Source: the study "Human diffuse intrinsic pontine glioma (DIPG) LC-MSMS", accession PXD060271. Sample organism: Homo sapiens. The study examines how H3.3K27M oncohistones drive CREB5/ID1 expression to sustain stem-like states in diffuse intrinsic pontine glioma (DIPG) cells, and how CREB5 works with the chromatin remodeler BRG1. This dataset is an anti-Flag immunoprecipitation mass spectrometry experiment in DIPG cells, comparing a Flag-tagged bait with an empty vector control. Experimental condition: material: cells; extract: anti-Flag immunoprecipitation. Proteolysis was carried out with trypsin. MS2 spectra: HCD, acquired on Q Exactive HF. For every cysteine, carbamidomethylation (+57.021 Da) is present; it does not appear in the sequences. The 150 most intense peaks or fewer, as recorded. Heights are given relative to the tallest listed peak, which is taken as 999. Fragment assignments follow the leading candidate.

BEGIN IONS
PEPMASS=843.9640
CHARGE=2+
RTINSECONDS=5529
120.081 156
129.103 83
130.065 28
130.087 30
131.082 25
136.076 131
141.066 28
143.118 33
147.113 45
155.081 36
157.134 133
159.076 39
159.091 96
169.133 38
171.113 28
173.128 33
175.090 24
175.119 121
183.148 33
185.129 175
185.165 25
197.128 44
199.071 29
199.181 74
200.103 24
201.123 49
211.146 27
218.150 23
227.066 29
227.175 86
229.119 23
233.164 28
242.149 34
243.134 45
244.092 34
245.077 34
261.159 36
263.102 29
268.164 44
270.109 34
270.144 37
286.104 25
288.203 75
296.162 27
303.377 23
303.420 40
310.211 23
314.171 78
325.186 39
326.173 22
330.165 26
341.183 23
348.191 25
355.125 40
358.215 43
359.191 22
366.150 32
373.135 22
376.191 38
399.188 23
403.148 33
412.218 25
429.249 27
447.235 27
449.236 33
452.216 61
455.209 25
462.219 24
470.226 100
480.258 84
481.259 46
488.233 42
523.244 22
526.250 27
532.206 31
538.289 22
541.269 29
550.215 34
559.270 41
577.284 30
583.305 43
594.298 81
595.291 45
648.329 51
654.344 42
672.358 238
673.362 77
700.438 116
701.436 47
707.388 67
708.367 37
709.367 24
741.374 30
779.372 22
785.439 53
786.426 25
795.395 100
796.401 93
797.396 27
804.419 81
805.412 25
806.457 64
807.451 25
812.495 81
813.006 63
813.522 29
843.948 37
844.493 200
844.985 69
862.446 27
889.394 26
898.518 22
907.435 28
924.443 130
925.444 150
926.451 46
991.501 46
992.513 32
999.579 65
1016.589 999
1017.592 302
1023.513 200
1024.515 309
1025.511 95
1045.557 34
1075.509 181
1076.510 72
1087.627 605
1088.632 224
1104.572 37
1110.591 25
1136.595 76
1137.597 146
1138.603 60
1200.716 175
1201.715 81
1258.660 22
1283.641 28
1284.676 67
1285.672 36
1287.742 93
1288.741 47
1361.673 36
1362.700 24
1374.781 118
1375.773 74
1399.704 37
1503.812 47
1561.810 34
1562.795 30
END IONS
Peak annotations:
ion	m/z
y1 +K	147.11
y2 +A	218.15
y4 +DE	462.22
y6 +PI	672.36
y7 +I	785.44
y8 +L	898.52
y9 +T	999.58
y11 +MQ	1258.66
b2 +LI	227.18
b3 +M	358.22
b4 +A	429.25
y1-H2O	129.10
y1-NH3	130.09
y2-NH3	201.12
y3-NH3	330.17
y6-H2O	654.34
a2	199.18
y6 isotope	673.36
Ranking:
1) LIMAMQTLIPIDEAK	fairly confident
PTMs: none
Share of listed intensity explained: 10%
Backbone bonds with an ion: 10 of 14
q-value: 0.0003
Protein match: Importin-4 (IPO4, Q8TEX9)
Protein positions: 206-220
Order not fixed by the main ion series: M5-Q6, P10-I11, D12-E13